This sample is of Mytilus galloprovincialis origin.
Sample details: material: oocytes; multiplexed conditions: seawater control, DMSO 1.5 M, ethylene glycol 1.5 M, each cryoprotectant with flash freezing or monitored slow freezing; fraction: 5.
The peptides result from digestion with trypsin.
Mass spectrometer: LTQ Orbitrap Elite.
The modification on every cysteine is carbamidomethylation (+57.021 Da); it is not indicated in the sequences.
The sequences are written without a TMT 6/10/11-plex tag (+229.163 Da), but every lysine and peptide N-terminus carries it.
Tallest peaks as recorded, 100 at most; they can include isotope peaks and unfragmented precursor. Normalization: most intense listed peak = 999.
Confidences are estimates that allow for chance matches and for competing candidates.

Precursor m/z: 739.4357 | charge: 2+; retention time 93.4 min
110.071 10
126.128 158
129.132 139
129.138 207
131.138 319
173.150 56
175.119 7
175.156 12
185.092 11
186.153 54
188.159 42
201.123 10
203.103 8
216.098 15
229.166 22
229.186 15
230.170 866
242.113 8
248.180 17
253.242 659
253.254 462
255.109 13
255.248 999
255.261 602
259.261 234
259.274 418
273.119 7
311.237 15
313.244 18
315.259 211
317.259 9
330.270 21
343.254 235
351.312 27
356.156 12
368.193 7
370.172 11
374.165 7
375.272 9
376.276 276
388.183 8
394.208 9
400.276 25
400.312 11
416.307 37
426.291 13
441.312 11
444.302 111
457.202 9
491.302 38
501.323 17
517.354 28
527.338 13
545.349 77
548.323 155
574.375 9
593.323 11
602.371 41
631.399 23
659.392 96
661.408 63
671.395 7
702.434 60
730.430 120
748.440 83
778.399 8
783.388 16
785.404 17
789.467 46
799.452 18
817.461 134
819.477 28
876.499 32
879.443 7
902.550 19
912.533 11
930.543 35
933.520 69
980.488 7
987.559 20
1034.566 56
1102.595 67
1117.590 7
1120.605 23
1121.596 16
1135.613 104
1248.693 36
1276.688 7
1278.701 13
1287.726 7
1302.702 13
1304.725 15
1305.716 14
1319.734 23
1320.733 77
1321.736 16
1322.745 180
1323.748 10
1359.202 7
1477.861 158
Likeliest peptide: LTTGGASIGDK
Match confidence: 99%
Molecular formula: C58[13C]8H114N14[15N]2O21
Error: +1.0 ppm
Explained intensity: 49%
Bond coverage: 10 of 10
Protein's organism: Mytilus galloprovincialis
Neutral mass: 1476.857 Da
Peak annotations: 230.170 [intact tag], 131.138 [reporter], 376.276 [y1], 343.254 [b1], 315.259 [a1], 129.138 [reporter], 126.128 [reporter], 1477.861 [parent], 548.323 [y3], 129.132 [reporter], 817.461 [b7], 730.430 [b6], 444.302 [b2], 1135.613 [y10], 659.392 [b5], 748.440 [y5], 545.349 [b3], 933.520 [y8], 1102.595 [b10], 661.408 [y4], 702.434 [a6], 1034.566 [y9], 789.467 [a7], 602.371 [b4], 491.302 [y2], 416.307 [a2], 930.543 [b8], 876.499 [y7], 819.477 [y6], 517.354 [a3], 631.399 [a5], 987.559 [b9], 902.550 [a8], 799.452 [b7-H2O], 216.098 [int(TGG)], 527.338 [b3-H2O], 426.291 [b2-H2O], 912.533 [b8-H2O], 574.375 [a4], 273.119 [int(GGAS)]